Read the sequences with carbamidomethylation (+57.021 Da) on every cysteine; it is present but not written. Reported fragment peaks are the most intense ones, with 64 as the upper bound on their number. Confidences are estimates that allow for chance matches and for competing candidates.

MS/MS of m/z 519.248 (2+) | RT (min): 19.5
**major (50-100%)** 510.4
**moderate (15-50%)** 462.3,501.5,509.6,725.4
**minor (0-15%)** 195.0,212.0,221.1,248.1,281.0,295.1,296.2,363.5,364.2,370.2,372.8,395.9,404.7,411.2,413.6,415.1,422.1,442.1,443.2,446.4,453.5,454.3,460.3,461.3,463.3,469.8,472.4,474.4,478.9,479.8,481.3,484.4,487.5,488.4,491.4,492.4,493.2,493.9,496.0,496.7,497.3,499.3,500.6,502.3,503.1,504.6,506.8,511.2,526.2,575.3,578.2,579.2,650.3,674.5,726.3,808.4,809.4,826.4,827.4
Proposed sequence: NPTFDSQTK - almost certain, 99%
Mods: none; Theoretical neutral mass: 1036.4825 Da; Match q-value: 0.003; Measured neutral mass: 1036.481 Da; Stretches of unproven order: S6-K9
What each peak is: 195.0 is b(2)-NH3, 212.0 is b(2), 295.1 is b(3)-H2O, 460.3 is b(4), 462.3 is y(8) 2+, 510.4 is precursor-H2O 2+, 575.3 is b(5), 578.2 is y(5), 579.2 is y(5) 13C, 725.4 is y(6), 726.3 is y(6) 13C, 808.4 is y(7)-H2O, 826.4 is y(7), 827.4 is y(7) 13C

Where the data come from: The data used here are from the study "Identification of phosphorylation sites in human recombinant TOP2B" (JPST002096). The material is from Homo sapiens. Sample details: strain: HEK293 (protein source); material: recombinant deubiquitinated TOP2B protein, gel band; treatment: ERK2 kinase; method: nano C18 LC-MS/MS, LTQ-Orbitrap Velos Pro, CID top-10. The enzyme used for digestion was trypsin. Dissociation method: CID. Fragments were measured at unit resolution, so match them within 0.5 m/z.